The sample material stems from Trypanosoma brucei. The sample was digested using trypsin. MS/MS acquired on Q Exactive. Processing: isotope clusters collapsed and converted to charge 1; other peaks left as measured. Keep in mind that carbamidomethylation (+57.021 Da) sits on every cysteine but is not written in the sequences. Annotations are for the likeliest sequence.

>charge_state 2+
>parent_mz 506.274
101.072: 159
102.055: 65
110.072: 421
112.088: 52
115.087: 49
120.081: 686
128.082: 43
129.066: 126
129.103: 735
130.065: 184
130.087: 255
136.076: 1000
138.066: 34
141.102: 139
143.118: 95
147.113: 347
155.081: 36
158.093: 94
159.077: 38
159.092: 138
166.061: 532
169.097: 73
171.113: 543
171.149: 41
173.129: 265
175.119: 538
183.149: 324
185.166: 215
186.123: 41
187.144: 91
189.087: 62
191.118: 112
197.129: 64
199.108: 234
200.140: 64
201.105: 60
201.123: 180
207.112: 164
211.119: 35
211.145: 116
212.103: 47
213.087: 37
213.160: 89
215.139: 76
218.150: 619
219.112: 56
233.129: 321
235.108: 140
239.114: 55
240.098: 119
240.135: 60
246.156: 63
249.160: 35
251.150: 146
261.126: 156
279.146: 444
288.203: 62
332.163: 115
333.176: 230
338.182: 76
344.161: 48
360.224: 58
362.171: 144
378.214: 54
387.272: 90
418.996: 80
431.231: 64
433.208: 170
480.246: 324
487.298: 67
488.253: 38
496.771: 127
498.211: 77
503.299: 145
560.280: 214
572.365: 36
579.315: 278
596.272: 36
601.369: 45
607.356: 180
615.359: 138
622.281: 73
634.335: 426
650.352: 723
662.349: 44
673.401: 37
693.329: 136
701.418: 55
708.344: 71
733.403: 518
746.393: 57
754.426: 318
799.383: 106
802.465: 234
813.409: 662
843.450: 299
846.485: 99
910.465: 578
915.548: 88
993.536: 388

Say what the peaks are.
175.119 → y1 +R
288.203 → y2 +I
503.299 → y5 +GSA
634.335 → y6 +M
733.403 → y7 +V
846.485 → y8 +L
166.061 → b1 +[Formyl]-H
279.146 → b2 +L
378.214 → b3 +V
158.093 → y1-NH3
138.066 → a1
251.150 → a2
110.072 → imm(H)
112.088 → imm(R-NH3)

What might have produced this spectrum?
[Formyl]-HLVMGSAIR (85%)

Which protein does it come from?
Protein kinase A regulatory subunit (Tb11.02.2210, Q385V6), residues 341 to 349.

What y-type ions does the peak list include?
y1, y2, y5, y6, y7 and y8.

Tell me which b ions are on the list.
b1, b2 and b3.